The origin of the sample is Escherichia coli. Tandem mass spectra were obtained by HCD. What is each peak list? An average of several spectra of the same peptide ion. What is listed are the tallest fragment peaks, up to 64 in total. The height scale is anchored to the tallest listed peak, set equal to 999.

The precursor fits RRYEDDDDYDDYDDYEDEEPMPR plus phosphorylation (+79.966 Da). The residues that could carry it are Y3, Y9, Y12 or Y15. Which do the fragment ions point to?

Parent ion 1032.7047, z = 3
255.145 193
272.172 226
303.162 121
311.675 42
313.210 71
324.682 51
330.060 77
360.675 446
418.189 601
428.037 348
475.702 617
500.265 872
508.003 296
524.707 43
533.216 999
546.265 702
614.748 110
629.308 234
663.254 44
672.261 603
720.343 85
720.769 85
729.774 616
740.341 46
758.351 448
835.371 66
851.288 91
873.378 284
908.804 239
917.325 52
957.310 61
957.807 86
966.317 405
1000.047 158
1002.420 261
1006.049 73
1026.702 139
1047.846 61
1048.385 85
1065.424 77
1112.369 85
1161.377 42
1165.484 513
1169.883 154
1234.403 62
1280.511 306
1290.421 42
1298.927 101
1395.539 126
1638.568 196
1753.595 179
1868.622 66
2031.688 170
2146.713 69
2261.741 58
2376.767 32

RRYEDDDDYDDY(ph)DDYEDEEPMPR, with Y12 as the site. Ion evidence (b(10)(2+) at 672.261, b(11)(2+) at 729.774 and y(12) at 1638.568) fits Y12, not Y9. b(14)(2+) at 966.317, y(9) at 1165.484 and y(10) at 1280.511 will fit Y12 but will not fit Y15. Fits Y12, not Y3: b(7)(2+) at 475.702, b(8)(2+) at 533.216 and b(11)(2+) at 729.774.

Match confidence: 0.99
Assigned peaks:
255.145: y(2)-NH3
272.172: y(2)
303.162: b(4)(2+)
313.210: b(2)
360.675: b(5)(2+)
418.189: b(6)(2+)
475.702: b(7)(2+)
500.265: y(4)
524.707: b(8)-NH3(2+)
533.216: b(8)(2+)
614.748: b(9)(2+)
629.308: y(5)
663.254: b(10)-H2O(2+)
672.261: b(10)(2+)
720.343: b(5)
720.769: b(11)-H2O(2+)
729.774: b(11)(2+)
740.341: y(6)-H2O
758.351: y(6)
835.371: b(6)
851.288: b(12)(2+)
873.378: y(7)
908.804: b(13)(2+)
957.310: b(14)-H2O(2+)
957.807: b(14)-NH3(2+)
966.317: b(14)(2+)
1000.047: parent-H3PO4(3+)
1002.420: y(8)
1026.702: parent-H2O(3+)
1047.846: b(15)(2+)
1065.424: b(8)
1112.369: b(16)(2+)
1161.377: b(17)-NH3(2+)
1165.484: y(9)
1169.883: b(17)(2+)
1234.403: b(18)(2+)
1280.511: y(10)
1290.421: b(19)-NH3(2+)
1298.927: b(19)(2+)
1395.539: y(11)
1638.568: y(12)
1753.595: y(13)
1868.622: y(14)
2031.688: y(15)
2146.713: y(16)
2261.741: y(17)
2376.767: y(18)